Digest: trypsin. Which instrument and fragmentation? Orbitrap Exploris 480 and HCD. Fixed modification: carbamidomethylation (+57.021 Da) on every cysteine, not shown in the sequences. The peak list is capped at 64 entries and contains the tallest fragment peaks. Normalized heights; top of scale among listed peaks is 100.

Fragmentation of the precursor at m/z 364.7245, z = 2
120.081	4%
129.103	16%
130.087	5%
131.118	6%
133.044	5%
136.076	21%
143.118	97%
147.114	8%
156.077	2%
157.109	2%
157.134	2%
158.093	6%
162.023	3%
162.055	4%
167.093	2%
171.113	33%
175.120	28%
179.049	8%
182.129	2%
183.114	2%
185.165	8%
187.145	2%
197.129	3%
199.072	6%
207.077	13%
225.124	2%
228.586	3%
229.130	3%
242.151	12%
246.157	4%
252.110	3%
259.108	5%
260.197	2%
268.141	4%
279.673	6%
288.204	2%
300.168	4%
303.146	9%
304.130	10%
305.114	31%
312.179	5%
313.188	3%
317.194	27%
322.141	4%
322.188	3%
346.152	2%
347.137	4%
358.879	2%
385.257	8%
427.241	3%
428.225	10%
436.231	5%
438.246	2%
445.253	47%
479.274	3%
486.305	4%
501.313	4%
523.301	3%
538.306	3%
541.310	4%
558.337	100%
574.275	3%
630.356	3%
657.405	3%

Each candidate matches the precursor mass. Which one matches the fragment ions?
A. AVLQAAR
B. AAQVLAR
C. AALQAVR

Candidate A, AVLQAAR. Matched b and y ion counts: 8 for A, 3 for B and 2 for C.

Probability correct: 99%
What each peak is: 175.120: y1 | 246.157: y2 | 317.194: y3 | 445.253: y4 | 558.337: y5 | 279.673: y5^2 | 657.405: y6 | 171.113: b2 | 157.109: y1-H2O | 158.093: y1-NH3 | 229.130: y2-NH3 | 300.168: y3-NH3 | 427.241: y4-H2O | 428.225: y4-NH3 | 541.310: y5-NH3 | 143.118: a2 | 242.151: int. LQ | 313.188: int. LQA